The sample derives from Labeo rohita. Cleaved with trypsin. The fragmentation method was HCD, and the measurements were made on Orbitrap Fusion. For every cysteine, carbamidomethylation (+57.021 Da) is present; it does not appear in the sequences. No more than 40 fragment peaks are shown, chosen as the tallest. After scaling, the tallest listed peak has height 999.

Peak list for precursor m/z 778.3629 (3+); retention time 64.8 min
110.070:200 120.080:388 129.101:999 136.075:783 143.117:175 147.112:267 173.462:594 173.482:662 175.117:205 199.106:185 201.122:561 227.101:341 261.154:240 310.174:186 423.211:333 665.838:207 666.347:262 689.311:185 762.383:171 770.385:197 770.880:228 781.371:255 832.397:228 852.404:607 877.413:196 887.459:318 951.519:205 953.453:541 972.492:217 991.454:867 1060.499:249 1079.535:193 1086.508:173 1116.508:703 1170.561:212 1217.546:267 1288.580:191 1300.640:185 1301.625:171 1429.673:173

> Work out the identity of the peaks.
* 147.11 = y1 +K
* 310.17 = y2 +Y
* 666.35 = y5 +NEI
* 781.37 = y6 +D
* 852.40 = y7 +A
* 953.45 = y8 +T
* 1116.51 = y9 +Y
* 423.21 = b3 +WVH
* 762.38 = b6 +PEI
* 877.41 = b7 +D
* 991.45 = b8 +N
* 1217.55 = b10 +PE
* 129.10 = y1-H2O
* 199.11 = int PE-CO
* 227.10 = int PE
* 110.07 = imm. H
* 136.08 = imm. Y

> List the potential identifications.
WVHPEIDNPEYTADNEIYK
Probability: 99%

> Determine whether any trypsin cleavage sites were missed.
No.

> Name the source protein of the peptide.
Calreticulin (ROHU_014921, A0A498NRY0), residues 290 to 308 (shared; other genes: 1).

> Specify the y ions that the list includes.
y1, y2, y5, y6, y7, y8 and y9.

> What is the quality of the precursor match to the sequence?
Theory gives m/z 778.3622; the error is then +0.9 ppm.